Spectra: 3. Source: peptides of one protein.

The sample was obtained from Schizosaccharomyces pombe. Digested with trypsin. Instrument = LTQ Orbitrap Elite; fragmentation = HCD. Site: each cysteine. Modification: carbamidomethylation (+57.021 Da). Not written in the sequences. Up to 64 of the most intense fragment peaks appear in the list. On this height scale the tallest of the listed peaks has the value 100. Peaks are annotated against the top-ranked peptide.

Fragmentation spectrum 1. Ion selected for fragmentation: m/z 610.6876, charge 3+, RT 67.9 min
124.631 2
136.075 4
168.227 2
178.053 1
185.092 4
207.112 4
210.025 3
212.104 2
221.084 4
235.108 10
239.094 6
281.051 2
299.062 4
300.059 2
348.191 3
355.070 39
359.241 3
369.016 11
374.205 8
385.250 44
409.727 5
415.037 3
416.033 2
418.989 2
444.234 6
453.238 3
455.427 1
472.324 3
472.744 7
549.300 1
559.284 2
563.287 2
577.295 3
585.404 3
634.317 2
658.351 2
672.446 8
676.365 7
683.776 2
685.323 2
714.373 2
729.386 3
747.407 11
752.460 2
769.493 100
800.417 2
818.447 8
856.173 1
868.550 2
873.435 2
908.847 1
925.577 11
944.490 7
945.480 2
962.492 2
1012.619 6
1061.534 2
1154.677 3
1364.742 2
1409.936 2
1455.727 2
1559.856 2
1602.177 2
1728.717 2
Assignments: y(3) at 359.241; y(4) at 472.324; y(5) at 585.404; y(6) at 672.446; y(7) at 769.493; y(7) 2+ at 385.250; y(8) at 868.550; y(9) at 925.577; y(10) at 1012.619; y(12) at 1154.677; b(2) at 235.108; b(3) at 348.191; b(6) at 577.295; b(7) at 676.365; b(8) at 747.407; b(9) at 818.447; b(11) at 962.492; y(7)-NH3 at 752.460; b(6)-H2O at 559.284; b(7)-H2O at 658.351; b(8)-H2O at 729.386; b(9)-H2O at 800.417; b(11)-H2O at 944.490; a(2) at 207.112; a(6) at 549.300; internal PS at 185.092; immonium Y at 136.075
Matches: {"YAIASAVAASGVPSLLLAR": "high"}

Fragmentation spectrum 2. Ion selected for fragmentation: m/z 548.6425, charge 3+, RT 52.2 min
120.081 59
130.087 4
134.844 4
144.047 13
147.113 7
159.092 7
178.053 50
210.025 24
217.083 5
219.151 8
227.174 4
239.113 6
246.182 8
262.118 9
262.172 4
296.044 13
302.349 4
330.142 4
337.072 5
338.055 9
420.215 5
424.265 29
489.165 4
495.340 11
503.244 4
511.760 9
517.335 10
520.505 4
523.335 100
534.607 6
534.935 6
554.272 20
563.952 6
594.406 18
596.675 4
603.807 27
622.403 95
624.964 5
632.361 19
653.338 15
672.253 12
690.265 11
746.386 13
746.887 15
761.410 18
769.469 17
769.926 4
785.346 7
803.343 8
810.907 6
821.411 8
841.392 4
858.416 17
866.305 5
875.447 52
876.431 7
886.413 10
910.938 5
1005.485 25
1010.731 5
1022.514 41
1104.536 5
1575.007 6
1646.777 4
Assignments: y(1) at 147.113; y(2) at 246.182; y(5) at 517.335; y(6) at 632.361; y(7) at 761.410; y(8) at 875.447; y(9) at 1022.514; y(9) 2+ at 511.760; b(4) at 424.265; b(5) at 523.335; b(5) 2+ at 262.172; b(6) at 622.403; b(7) at 769.469; y(1)-NH3 at 130.087; y(8)-NH3 at 858.416; y(9)-NH3 at 1005.485; y(9)-NH3 2+ at 503.244; a(5) at 495.340; a(6) at 594.406; internal DT at 217.083; internal FN at 262.118; immonium F at 120.081
Matches: {"RGPLVVFNEDTGIVK": "high"}

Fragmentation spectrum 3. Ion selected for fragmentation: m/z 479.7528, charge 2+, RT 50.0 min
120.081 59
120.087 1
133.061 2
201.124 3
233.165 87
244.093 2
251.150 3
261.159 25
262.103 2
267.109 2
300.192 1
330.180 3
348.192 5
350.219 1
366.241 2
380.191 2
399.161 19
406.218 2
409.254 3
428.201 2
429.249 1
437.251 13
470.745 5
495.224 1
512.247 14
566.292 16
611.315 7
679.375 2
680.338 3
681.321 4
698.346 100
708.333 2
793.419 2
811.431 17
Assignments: y(1) at 133.061; y(2) at 262.103; y(3) at 399.161; y(4) at 512.247; y(5) at 611.315; y(6) at 698.346; y(7) at 811.431; y(7) 2+ at 406.218; b(2) at 261.159; b(3) at 348.192; y(2)-H2O at 244.093; y(4)-NH3 at 495.224; y(6)-H2O at 680.338; y(6)-NH3 at 681.321; y(7)-H2O at 793.419; b(3)-H2O at 330.180; b(4)-H2O at 429.249; a(2) at 233.165; precursor-H2O 2+ at 470.745; internal LS at 201.124; internal LH at 251.150; internal HE at 267.109; internal LSV at 300.192; internal VLH at 350.219; internal LHE at 380.191; internal SVLH at 437.251; immonium F at 120.081
Matches: {"FLSVLHEN": "high"}

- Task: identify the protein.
  Large ribosomal subunit protein uL4B (rpl401, Q9P784).

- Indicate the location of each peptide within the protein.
  YAIASAVAASGVPSLLLAR (122-140), RGPLVVFNEDTGIVK (205-219), FLSVLHEN (356-363).

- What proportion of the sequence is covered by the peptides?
  12% (42 of 363 residues).